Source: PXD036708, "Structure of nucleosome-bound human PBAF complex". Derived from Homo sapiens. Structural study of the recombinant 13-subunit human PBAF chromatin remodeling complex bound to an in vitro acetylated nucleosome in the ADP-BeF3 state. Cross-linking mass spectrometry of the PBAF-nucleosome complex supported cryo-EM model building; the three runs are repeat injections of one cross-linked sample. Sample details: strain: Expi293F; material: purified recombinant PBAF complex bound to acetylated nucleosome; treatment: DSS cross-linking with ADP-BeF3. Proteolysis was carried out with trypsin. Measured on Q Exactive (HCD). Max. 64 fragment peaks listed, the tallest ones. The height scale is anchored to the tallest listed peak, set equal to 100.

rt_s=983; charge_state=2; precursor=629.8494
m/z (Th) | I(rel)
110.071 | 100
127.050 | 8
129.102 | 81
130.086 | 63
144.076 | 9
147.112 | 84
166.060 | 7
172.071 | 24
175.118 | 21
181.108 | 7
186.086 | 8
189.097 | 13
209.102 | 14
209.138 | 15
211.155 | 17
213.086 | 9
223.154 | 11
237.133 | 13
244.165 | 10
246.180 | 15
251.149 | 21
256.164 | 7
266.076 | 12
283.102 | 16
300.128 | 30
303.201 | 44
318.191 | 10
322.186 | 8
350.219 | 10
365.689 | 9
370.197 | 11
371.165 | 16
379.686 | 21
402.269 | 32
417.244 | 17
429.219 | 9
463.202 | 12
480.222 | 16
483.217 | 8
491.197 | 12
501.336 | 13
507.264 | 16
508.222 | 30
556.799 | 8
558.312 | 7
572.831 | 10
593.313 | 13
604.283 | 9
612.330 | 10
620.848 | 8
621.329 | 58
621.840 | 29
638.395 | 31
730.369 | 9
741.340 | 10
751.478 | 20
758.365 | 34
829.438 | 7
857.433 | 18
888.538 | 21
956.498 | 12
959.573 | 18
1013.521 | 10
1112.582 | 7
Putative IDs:
1. NGQAHIHVVGVK	almost certain
Mass error: -7.9 ppm
Explained intensity: 77%
Bonds covered: 11 of 11
Measured neutral mass: 1257.684 Da
Specificity: one end was not made by the enzyme
Residues whose order the peaks leave open: none
Assignments:
  147.112 y1
  246.180 y2
  303.201 y3
  402.269 y4
  501.336 y5
  638.395 y6
  751.478 y7
  888.538 y8
  959.573 y9
  572.831 y11++
  172.071 b2
  300.128 b3
  371.165 b4
  508.222 b5
  758.365 b7
  379.686 b7++
  857.433 b8
  429.219 b8++
  956.498 b9
  1013.521 b10
  507.264 b10++
  1112.582 b11
  556.799 b11++
  129.102 y1-H2O
  130.086 y1-NH3
  283.102 b3-NH3
  491.197 b5-NH3
  604.283 b6-NH3
  741.340 b7-NH3
  144.076 a2
  730.369 a7
  829.438 a8
  620.848 precursor-H2O++
  181.108 AH-CO internal
  186.086 GQ internal
  209.102 AH internal
  209.138 HV-CO internal
  223.154 HI-CO internal
  237.133 HV internal
  251.149 HI internal
  256.164 VVG internal
  322.186 AHI internal
  350.219 IHV internal
  110.071 Imm-H